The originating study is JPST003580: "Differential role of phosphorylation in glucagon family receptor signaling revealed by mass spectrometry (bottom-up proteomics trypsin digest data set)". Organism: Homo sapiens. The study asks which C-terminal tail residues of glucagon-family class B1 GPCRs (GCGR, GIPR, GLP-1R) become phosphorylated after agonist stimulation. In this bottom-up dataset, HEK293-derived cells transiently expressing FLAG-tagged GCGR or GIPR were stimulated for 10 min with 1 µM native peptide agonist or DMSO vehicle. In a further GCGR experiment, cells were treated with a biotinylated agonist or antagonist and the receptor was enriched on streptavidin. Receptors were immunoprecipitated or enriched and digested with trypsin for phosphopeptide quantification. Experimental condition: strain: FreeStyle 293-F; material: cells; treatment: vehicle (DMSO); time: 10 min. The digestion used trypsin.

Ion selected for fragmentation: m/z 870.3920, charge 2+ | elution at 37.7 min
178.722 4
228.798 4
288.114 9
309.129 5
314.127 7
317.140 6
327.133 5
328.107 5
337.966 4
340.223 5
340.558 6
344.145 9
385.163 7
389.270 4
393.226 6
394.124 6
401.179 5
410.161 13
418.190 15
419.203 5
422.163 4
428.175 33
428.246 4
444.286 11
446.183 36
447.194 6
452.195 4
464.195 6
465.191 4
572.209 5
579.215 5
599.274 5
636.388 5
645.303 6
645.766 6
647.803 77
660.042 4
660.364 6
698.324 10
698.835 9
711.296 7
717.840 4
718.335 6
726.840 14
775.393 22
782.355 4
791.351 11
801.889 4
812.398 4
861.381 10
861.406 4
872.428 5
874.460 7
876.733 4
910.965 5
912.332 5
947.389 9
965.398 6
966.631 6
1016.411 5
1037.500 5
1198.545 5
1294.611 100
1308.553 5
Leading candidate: SAEGTPC[Carbamidomethyl]YVDSEGIVR (confidence 0.99)
Mods: carbamidomethylation on C7
Calculated monoisotopic mass: 1738.7832 Da
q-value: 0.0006
Precursor neutral mass: 1738.769 Da
Cleavage: one end was not made by the enzyme
Residues whose order the peaks leave open: S1-A2, S11-E12, G13-R16
Identified fragments: 288.114 = b3 | 327.133 = b4-H2O | 418.190 = a5 | 428.175 = b5-H2O | 444.286 = y4 | 446.183 = b5 | 465.191 = int YVDS | 599.274 = y10++ | 647.803 = y11++ | 660.364 = y6 | 698.324 = y12++ | 717.840 = y13-H2O++ | 718.335 = y13-NH3++ | 726.840 = y13++ | 775.393 = y7 | 782.355 = y14-H2O++ | 791.351 = y14++ | 861.381 = precursor-H2O++ | 874.460 = y8 | 947.389 = b9-H2O | 965.398 = b9 | 1037.500 = y9 | 1294.611 = y11